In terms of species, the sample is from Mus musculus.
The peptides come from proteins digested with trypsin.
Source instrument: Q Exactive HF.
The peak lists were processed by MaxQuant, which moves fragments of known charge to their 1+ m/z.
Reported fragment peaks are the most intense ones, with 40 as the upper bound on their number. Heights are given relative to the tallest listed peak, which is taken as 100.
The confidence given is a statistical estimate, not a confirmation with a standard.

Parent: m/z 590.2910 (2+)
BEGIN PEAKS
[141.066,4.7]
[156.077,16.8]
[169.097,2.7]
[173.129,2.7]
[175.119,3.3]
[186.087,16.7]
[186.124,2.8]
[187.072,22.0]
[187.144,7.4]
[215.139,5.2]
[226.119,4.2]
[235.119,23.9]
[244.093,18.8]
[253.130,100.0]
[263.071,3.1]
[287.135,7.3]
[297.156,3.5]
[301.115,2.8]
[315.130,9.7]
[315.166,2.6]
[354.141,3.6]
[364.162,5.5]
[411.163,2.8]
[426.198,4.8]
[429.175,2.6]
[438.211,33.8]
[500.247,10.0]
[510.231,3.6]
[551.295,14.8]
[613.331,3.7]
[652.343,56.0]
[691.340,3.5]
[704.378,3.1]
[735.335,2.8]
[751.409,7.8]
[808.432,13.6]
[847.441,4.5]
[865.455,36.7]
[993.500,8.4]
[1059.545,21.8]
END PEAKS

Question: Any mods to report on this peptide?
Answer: None.

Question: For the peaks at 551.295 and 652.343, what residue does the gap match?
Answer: Measured gap 101.048 versus residue mass 101.048: a match to threonine (T).

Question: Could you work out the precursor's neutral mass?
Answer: 1178.567 Da, which is the difference m/z − 1.00728 multiplied by 2.

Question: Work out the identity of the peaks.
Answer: {"156.077": "y1", "186.087": "b3", "187.072": "internal GE", "187.144": "internal TL-CO", "215.139": "internal TL", "226.119": "internal QP", "235.119": "y2-H2O", "244.093": "internal GGE", "253.130": "y2", "287.135": "a4", "301.115": "internal GGEG", "315.130": "b4", "315.166": "internal GGVT", "354.141": "b5-H2O", "364.162": "y3-NH3", "411.163": "b6-H2O", "429.175": "b6", "438.211": "y4", "510.231": "b7-H2O", "551.295": "y5", "652.343": "y6", "751.409": "y7", "808.432": "y8", "847.441": "y9-H2O", "865.455": "y9"}

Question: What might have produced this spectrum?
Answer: AGGEGGVTLGQPH
P(correct): 99%

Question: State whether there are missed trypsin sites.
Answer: Missed cleavages: none.

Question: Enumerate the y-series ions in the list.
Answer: y1, y2, y4, y5, y6, y7, y8 and y9.